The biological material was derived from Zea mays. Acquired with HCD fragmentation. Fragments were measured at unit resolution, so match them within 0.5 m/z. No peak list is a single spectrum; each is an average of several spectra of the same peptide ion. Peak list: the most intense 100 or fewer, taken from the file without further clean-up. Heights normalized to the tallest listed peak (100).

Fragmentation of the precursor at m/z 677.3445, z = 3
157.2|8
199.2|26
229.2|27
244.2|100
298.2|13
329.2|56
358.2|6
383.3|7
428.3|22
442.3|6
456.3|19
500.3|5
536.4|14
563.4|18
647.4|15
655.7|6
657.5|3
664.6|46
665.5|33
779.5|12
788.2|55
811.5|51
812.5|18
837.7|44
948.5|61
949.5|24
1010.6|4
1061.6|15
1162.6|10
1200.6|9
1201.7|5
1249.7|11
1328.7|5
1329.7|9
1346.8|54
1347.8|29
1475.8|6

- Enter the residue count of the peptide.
  It contains 19 residues.

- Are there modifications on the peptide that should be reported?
  No, none to report.

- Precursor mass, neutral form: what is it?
  Evaluating 3 × (m/z − 1.00728) gives 2029.012 Da.

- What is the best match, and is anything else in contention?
  - GADIVVEPSTLHFTSSNQK 99%

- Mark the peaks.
  b(3) 244.2; y(8) 948.5; a(4) 329.2; y(14)^2 788.2; y(12) 1346.8; y(7) 811.5; y(6) 664.6; y(15)^2 837.7; y(12)+i 1347.8; y(8)+i 949.5; a(5) 428.3; b(5) 456.3; y(5) 563.4; y(7)+i 812.5; y(6)-17 647.4; y(9) 1061.6; y(11) 1249.7; y(10) 1162.6; y(12)-17 1329.7; y(13) 1475.8; y(12)-18 1328.7